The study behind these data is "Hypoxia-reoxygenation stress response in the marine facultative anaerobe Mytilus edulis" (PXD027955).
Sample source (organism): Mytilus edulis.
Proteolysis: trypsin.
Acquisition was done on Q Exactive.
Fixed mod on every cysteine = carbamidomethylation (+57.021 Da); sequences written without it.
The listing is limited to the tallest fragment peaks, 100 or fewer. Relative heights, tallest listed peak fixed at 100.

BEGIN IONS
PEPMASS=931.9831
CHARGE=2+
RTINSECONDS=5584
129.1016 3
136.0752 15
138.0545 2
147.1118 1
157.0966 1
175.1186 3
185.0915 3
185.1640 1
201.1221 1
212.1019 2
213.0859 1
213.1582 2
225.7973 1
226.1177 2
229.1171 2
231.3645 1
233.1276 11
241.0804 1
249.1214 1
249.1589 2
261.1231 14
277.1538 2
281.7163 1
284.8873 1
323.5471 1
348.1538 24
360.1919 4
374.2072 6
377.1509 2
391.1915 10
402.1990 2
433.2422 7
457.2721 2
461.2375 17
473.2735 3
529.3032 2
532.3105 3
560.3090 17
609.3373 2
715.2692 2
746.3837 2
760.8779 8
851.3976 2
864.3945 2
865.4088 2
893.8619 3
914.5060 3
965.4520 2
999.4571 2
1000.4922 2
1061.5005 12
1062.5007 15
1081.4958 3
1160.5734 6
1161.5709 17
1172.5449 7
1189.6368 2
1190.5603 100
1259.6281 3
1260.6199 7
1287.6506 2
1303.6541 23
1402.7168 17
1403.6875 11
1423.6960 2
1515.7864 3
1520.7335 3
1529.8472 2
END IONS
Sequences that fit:
1) SPYIVIPQTGTLSDSER [99%]
Elemental formula: C81H131N21O29 | Precursor error: +5.1 ppm | Explained intensity: 68% | Bond coverage: 9 of 16
What each peak is: 1190.5603 (y11), 348.1538 (b3), 1303.6541 (y12), 1402.7168 (y13), 461.2375 (b4), 560.3090 (b5), 136.0752 (imm Y), 261.1231 (PY internal), 233.1276 (PY-28 internal), 391.1915 (y3), 433.2422 (a4), 1172.5449 (y11-18), 374.2072 (PYI internal), 532.3105 (a5), 185.0915 (b2), 473.2735 (PYIV internal), 1515.7864 (y14), 175.1186 (y1), 965.4520 (y9), 226.1177 (PQ internal), 864.3945 (y8), 277.1538 (YI internal), 249.1589 (YI-28 internal), 213.1582 (IV internal), 185.1640 (IV-28 internal), 157.0966 (a2), 201.1221 (LS internal)